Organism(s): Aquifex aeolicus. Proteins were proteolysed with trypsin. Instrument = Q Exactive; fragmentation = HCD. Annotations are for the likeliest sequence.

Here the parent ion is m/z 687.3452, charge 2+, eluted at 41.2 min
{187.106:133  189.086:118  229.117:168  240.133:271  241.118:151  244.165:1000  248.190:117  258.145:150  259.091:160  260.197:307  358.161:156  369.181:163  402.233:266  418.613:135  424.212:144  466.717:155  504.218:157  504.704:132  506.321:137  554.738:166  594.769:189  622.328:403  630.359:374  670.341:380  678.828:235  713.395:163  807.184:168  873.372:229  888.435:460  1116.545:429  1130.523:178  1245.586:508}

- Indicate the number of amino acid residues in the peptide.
  Residues: 12.

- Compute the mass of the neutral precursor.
  Take the m/z, subtract 1.00728, multiply what remains by 2, and you get 1372.676 Da.

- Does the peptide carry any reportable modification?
  None.

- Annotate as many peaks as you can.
  internal VS = 187.106, internal EV = 229.117, b2-H2O = 240.133, b2-NH3 = 241.118, y2 = 244.165, b2 = 258.145, internal EE = 259.091, internal EEV = 358.161, b3-H2O = 369.181, y4 = 402.233, precursor-NH3++ = 678.828, y8 = 888.435, y10 = 1116.545, b10 = 1130.523, y11 = 1245.586

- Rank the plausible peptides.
  * KEEVEEEVSAPK (99%)